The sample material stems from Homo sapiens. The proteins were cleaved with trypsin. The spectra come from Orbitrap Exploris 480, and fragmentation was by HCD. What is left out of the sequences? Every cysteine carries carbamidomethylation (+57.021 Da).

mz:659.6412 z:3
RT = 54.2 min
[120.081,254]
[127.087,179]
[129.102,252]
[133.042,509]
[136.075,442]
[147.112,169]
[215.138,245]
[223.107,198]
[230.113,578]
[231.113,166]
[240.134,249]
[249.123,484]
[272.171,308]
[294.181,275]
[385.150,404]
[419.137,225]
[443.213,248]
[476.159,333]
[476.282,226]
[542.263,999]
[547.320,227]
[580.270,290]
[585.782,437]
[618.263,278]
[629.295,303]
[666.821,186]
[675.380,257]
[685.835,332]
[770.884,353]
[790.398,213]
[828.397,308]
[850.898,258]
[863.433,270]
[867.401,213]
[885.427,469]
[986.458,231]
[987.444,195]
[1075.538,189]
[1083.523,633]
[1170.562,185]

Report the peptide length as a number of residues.
18 residues.

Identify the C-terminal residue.
Lysine (K)

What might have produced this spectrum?
EFCGLLSSPTGPLSSCHK (99%)

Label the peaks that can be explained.
imm F = 120.081; y1-H2O = 129.102; imm C(cam) = 133.042; y1 = 147.112; a2 = 249.123; b3-H2O = 419.137; y8^2 = 443.213; b4-H2O = 476.159; y10^2 = 542.263; y11^2 = 585.782; y5 = 618.263; y12^2 = 629.295; y13^2 = 685.835; y15^2 = 770.884; y7 = 828.397; y16^2 = 850.898; y8-H2O = 867.401; y8 = 885.427; y9 = 986.458; y10 = 1083.523; y11 = 1170.562

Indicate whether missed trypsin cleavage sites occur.
Missed sites: 0.

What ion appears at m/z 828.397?
The peak at m/z 828.397 belongs to y7, i.e. the last 7 residues (PLSSCHK), charge 1+.